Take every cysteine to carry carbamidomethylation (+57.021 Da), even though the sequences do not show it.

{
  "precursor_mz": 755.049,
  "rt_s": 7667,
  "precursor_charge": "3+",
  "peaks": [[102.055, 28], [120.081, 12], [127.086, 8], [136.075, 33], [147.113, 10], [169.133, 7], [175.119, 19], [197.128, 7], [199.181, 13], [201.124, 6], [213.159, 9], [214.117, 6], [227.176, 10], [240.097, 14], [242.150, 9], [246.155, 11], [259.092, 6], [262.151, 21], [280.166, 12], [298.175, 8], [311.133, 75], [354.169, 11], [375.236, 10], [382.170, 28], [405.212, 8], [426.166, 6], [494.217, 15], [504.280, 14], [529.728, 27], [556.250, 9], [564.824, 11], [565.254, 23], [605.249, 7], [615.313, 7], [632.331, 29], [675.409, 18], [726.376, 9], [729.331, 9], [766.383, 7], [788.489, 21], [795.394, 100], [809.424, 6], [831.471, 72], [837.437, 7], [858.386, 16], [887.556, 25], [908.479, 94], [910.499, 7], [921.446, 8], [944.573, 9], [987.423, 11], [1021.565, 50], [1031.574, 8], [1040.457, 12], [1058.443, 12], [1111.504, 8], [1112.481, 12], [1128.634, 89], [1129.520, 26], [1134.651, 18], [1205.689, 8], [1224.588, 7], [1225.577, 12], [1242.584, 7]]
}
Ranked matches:
  QIEADTAEEAALLLYQELSR: secure
Elemental formula: C98H159N25O36
Share of listed intensity explained: 51%
Bonds covered: 14 of 19
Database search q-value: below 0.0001
Species: Rhizobium johnstonii
Residues whose order the peaks leave open: Q1-I2, E3-A7
Labelled peaks: 175.119 y1, 262.151 y2, 375.236 y3, 504.280 y4, 632.331 y5, 795.394 y6, 908.479 y7, 1021.565 y8, 1134.651 y9, 1205.689 y10, 242.150 b2, 729.331 b7, 858.386 b8, 987.423 b9, 1058.443 b10, 1129.520 b11, 1242.584 b12, 615.313 y5-NH3, 354.169 b3-NH3, 1040.457 b10-H2O, 1111.504 b11-H2O, 1112.481 b11-NH3, 1224.588 b12-H2O, 1225.577 b12-NH3, 199.181 int LL-CO, 201.124 int LS, 227.176 int LL, 259.092 int EE, 405.212 int LYQ, 102.055 imm(E), 136.075 imm(Y)

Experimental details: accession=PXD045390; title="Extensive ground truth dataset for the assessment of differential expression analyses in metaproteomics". The protein sample was treated with trypsin for digestion. Note that the data were acquired on Orbitrap Exploris 480 with HCD fragmentation.